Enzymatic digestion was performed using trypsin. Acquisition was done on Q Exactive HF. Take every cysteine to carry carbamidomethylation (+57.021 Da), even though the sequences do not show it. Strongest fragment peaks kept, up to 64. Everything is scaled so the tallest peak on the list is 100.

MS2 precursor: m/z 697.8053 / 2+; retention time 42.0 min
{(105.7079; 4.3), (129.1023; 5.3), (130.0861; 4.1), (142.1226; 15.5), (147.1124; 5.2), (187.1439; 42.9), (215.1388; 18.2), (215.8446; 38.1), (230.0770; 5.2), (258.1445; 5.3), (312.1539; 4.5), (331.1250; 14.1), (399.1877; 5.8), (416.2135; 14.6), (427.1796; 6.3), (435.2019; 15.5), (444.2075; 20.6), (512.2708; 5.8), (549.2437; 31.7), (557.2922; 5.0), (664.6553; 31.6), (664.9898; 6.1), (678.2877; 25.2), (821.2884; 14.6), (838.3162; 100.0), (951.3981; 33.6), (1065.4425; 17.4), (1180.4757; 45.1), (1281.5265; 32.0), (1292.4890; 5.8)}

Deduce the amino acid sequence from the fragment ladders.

The neutral mass of the precursor (m/z 697.8053, 2+) is 1393.596 Da.

y series, C-terminal end first, starting from the mass of water plus a proton (19.018):
y1 147.1124: +128.0946 = K
y3 435.2019: +288.0895 = possibly C(+57.02) + Q
y4 549.2437: +114.0418 = N
y5 678.2877: +129.0440 = E
y6 838.3162: +160.0285 = C(+57.02)
y7 951.3981: +113.0819 = L/I
y8 1065.4425: +114.0444 = N
y9 1180.4757: +115.0332 = D
y10 1281.5265: +101.0508 = T
How far from the last y ion to MH+? 113.08 = L/I

b series | from N-terminus | start H+ (1.007):
b2 215.1388: +214.1315 = possibly L/I + T
b4 444.2075: +229.0687 = possibly D + N
b5 557.2922: +113.0847 = L/I

From these steps alone: LTDNLCEN<gap 288.0895>K. L = Leu or Ile.

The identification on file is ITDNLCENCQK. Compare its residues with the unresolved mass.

288.0895 Da is C(cam)Q, whose residues add up to 288.089.
Its calculated mass is 1393.597 Da, and the precursor gives 1393.596.

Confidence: 0.99
Explained peaks: 129.1023 [y1-H2O], 130.0861 [y1-NH3], 147.1124 [y1], 187.1439 [a2], 215.1388 [b2], 230.0770 [internal DN], 258.1445 [y2-NH3], 312.1539 [b3-H2O], 331.1250 [internal TDN], 416.2135 [a4], 427.1796 [b4-NH3], 435.2019 [y3], 444.2075 [b4], 549.2437 [y4], 557.2922 [b5], 678.2877 [y5], 821.2884 [y6-NH3], 838.3162 [y6], 951.3981 [y7], 1065.4425 [y8], 1180.4757 [y9], 1281.5265 [y10]